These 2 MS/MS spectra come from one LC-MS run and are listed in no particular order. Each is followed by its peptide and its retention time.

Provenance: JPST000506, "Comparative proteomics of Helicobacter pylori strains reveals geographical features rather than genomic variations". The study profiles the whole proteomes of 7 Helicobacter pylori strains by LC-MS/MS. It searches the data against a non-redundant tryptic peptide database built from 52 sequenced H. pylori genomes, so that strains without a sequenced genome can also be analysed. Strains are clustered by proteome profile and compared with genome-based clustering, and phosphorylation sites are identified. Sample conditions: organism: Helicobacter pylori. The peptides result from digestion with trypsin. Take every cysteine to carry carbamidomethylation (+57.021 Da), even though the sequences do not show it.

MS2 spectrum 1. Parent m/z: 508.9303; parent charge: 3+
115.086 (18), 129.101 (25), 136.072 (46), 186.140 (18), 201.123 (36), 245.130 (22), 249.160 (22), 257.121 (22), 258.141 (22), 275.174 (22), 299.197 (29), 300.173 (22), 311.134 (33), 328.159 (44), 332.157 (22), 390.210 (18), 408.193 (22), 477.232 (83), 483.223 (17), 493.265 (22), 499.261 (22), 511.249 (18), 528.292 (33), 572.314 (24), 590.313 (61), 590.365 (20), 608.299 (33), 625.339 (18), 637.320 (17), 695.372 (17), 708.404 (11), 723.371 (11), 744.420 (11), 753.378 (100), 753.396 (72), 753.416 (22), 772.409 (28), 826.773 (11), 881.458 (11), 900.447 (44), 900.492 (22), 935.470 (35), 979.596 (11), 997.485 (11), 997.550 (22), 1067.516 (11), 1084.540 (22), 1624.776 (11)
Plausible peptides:
  AANAISPFYLSDQK (very strong, 99%)
Explained peaks:
mz,ion
275.174,y2+
477.232,y4+
590.313,y5+
753.378,y6+
900.447,y7+
997.485,y8+
499.261,y8++
1084.540,y9+
257.121,b3+
328.159,b4+
625.339,b7+
772.409,b8+
935.470,b9+
129.101,y1-H2O+
258.141,y2-NH3+
572.314,y5-H2O+
1067.516,y9-NH3+
311.134,b4-NH3+
511.249,b6-NH3+
608.299,b7-NH3+
115.086,a2+
201.123,internal-IS
245.130,internal-PF
408.193,internal-PFY
Recorded at 48.4 min

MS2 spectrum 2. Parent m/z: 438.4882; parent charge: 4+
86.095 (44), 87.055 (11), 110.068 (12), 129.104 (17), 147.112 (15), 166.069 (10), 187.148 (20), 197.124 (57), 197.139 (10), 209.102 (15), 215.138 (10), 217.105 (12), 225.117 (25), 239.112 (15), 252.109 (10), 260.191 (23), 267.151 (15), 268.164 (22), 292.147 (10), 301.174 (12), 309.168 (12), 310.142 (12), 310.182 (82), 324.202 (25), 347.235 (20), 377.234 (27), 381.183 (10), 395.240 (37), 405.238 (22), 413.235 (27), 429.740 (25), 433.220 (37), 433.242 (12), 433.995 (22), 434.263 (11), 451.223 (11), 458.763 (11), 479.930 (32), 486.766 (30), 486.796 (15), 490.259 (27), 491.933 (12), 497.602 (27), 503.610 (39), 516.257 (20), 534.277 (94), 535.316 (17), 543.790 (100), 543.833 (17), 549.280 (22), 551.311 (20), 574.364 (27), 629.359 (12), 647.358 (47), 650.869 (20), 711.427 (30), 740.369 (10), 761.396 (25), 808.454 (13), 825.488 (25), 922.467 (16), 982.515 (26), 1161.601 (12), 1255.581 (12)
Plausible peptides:
  ELAHTINFNHNLSLK (very strong, 99%)
Explained peaks:
mz,ion
147.112,y1+
347.235,y3+
574.364,y5+
711.427,y6+
413.235,y7++
486.766,y8++
543.790,y9++
650.869,y11++
479.930,y12+++
503.610,y13+++
451.223,b4+
129.104,y1-H2O+
808.454,y7-NH3+
433.220,b4-H2O+
534.277,b5-H2O+
647.358,b6-H2O+
761.396,b7-H2O+
215.138,a2+
433.995,prec-H2O++++
86.095,imm L/I
87.055,imm N
Recorded at 44.3 min